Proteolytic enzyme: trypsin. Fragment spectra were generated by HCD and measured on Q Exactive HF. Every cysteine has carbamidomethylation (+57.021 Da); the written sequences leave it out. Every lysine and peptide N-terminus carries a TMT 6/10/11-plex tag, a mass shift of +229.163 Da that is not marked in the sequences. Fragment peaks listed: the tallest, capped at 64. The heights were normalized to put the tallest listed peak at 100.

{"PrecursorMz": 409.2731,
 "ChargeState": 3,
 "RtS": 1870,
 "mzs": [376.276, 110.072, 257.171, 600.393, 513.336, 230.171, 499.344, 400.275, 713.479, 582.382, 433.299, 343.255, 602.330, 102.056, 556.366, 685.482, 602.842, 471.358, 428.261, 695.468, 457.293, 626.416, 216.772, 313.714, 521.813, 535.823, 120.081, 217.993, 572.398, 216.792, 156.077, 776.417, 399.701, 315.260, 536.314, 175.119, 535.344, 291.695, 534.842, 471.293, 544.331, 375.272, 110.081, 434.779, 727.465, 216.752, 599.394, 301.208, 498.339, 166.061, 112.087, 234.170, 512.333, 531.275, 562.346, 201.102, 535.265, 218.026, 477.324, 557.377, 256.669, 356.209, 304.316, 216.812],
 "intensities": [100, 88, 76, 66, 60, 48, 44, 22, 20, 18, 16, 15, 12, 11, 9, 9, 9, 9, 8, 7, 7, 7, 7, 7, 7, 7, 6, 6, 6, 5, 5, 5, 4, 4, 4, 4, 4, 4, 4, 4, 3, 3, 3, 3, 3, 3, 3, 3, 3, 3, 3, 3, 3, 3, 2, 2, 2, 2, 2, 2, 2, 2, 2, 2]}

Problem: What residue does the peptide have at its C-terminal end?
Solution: Lysine, written K.

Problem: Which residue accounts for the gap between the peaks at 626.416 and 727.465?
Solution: Between the peaks lies a gap of 101.049, matching threonine (T), for which the residue mass is 101.048.

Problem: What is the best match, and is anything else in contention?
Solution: LGVTLHK
Confidence: 99%

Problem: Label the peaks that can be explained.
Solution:
  110.072 immonium H
  230.171 intact tag
  257.171 y2++
  313.714 y3++
  315.260 a1
  343.255 b1
  376.276 y1
  400.275 b2
  499.344 b3
  513.336 y2
  572.398 a4
  582.382 b4-H2O
  600.393 b4
  626.416 y3
  685.482 a5
  695.468 b5-H2O
  713.479 b5
  727.465 y4

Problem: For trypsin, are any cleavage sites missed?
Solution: There are none.